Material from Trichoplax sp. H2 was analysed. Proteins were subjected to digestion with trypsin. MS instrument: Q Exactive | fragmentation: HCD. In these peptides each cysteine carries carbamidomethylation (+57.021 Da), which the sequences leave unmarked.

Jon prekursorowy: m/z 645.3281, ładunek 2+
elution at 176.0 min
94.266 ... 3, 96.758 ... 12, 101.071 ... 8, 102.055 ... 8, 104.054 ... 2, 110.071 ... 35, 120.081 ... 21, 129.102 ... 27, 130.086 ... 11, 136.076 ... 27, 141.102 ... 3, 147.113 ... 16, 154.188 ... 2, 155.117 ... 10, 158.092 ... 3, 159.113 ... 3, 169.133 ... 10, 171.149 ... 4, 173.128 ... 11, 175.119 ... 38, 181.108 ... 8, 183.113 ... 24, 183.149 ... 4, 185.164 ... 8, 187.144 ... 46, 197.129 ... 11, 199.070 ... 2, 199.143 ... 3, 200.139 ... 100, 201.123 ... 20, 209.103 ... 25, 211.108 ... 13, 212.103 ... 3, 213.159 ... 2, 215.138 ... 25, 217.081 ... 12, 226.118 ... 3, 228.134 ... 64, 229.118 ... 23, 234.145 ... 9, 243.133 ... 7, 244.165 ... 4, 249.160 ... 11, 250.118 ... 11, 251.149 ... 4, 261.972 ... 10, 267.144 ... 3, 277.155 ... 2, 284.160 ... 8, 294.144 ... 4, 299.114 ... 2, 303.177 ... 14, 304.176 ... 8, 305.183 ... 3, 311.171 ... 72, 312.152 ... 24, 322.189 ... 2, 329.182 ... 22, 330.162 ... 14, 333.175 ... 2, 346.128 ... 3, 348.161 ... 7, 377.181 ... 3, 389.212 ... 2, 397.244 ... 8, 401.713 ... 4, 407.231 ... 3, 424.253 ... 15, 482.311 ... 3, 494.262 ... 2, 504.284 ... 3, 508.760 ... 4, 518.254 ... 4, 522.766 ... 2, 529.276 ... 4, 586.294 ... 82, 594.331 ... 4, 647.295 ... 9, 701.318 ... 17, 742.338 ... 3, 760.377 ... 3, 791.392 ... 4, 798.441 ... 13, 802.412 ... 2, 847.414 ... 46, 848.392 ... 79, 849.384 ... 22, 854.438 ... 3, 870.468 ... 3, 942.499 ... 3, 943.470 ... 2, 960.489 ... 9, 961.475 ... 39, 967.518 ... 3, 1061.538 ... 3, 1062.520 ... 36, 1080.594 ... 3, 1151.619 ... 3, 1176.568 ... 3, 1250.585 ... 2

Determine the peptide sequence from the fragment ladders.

In neutral form, the 2+ precursor at m/z 645.3281 has a mass of 1288.642 Da.

Starting from water plus a proton (19.018), the y series reads from the C-terminus:
y1 175.119: +156.101 = R
y3 389.212: +214.093 = a gap that may be D + V (this step gives no order)
y4 518.254: +129.042 = E
y5 647.295: +129.041 = E
y6 760.377: +113.082 = L/I
y7 847.414: +87.037 = S
y8 960.489: +113.075 = L/I
y9 1061.538: +101.049 = T
y10 1176.568: +115.030 = D
Last y ion to whole peptide (MH+): 113.08 = L/I

With a proton (1.007) as the starting point, the b ladder from the N-terminus reads:
b2 229.118: +228.111 = a gap that may be D + L/I, or E + V, or M + P (this step gives no order)
b3 330.162: +101.044 = T

Reading, N- to C-terminus: LDTLSLEE[214.093]R (unresolved stretches are given as masses). L is written for L/I.

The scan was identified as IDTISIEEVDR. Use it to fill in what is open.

The gap of 214.093 is VD, calculated 214.095.
Peptide mass: 1288.651 Da (calculated).

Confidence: good
Assigned peaks: immonium E at 102.055 | y(1)-NH3+ at 158.092 | y(1)+ at 175.119 | a(2)+ at 201.123 | b(2)-H2O+ at 211.108 | b(2)+ at 229.118 | b(3)-H2O+ at 312.152 | b(3)+ at 330.162 | y(3)+ at 389.212 | y(4)+ at 518.254 | y(9)-NH3++ at 522.766 | y(5)+ at 647.295 | y(6)+ at 760.377 | y(7)+ at 847.414 | y(8)-H2O+ at 942.499 | y(8)-NH3+ at 943.470 | y(8)+ at 960.489 | y(9)+ at 1061.538 | y(10)+ at 1176.568